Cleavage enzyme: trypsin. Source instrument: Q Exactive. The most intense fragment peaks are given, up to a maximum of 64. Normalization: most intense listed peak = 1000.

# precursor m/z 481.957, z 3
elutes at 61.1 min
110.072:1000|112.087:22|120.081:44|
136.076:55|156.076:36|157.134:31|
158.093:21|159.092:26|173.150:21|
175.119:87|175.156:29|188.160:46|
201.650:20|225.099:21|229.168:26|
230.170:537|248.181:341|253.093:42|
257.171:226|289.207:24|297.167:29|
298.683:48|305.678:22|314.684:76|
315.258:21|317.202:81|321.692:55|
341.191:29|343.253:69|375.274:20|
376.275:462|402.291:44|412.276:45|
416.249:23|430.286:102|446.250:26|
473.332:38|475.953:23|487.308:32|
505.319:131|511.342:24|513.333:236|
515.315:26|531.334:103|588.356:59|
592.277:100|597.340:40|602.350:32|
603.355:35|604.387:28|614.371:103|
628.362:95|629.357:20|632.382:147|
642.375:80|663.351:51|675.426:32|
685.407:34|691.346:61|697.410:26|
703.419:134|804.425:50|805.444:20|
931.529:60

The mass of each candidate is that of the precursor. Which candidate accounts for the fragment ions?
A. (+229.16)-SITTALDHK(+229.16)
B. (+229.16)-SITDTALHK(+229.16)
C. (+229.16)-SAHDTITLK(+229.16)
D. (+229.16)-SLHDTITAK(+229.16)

A
The b and y ion matches total 11 for A, 7 for B, 2 for C and 3 for D.

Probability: 99%
Assignments: 110.072: H immonium | 225.099: int DH-CO | 230.170: intact tag | 253.093: int DH | 257.171: y2 2+ | 289.207: a1 | 305.678: y3-H2O 2+ | 314.684: y3 2+ | 317.202: b1 | 376.275: y1 | 402.291: a2 | 412.276: b2-H2O | 430.286: b2 | 475.953: precursor-H2O 3+ | 513.333: y2 | 531.334: b3 | 604.387: a4 | 614.371: b4-H2O | 628.362: y3 | 632.382: b4 | 675.426: a5 | 685.407: b5-H2O | 703.419: b5 | 931.529: b7